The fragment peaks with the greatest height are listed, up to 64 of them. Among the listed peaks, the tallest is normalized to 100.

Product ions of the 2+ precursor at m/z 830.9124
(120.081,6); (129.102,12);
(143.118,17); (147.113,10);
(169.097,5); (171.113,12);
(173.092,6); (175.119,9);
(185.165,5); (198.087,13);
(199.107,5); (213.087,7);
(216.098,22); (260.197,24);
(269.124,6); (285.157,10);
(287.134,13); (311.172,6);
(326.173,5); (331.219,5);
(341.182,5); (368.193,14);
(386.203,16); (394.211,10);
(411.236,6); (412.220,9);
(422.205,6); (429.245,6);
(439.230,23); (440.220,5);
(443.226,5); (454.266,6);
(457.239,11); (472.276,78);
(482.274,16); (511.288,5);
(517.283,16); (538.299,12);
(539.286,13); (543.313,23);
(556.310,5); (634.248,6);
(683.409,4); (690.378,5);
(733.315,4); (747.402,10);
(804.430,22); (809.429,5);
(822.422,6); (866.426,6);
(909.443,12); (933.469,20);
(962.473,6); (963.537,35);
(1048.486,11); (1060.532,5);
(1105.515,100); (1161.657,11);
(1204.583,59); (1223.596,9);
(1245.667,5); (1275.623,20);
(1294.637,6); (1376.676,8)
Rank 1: GLNTAVGDEGGFAPDLK
Estimated confidence: confident, 99%
Also possible: none
Modifications: none; Backbone bonds with an ion: 14 of 16; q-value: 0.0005; Precursor neutral mass: 1659.810 Da; Residues the ladder does not order: G1-L2, P14-D15
Peak identities:
ion	m/z
y11+	1105.515
y4+	472.276
y12+	1204.583
y2+	260.197
b5-H2O+	439.230
y5+	543.313
internal NT	216.098
y8+	804.430
y13+	1275.623
y9+	933.469
a2+	143.118
b4+	386.203
b4-H2O+	368.193
internal NTA	287.134
internal NT-H2O	198.087
b6-NH3+	539.286
b6-H2O+	538.299
b2+	171.113
y1-H2O+	129.102
b5+	457.239
y10+	1048.486
y7+	747.402
y1+	147.113
b3+	285.157
y14+	1376.676
internal PD	213.087
a5+	429.245
imm F	120.081
internal TA	173.092
internal NTA-H2O	269.124
y4-H2O+	454.266
b6+	556.310
internal AP	169.097
y6+	690.378
internal PDL	326.173

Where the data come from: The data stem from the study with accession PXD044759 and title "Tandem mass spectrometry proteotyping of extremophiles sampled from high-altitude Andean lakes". Recorded for this sample: organism: unclassified Chromatiaceae bacterium; strain: isolate SS13; material: cells. The proteins underwent trypsin digestion. The data come from Q Exactive HF.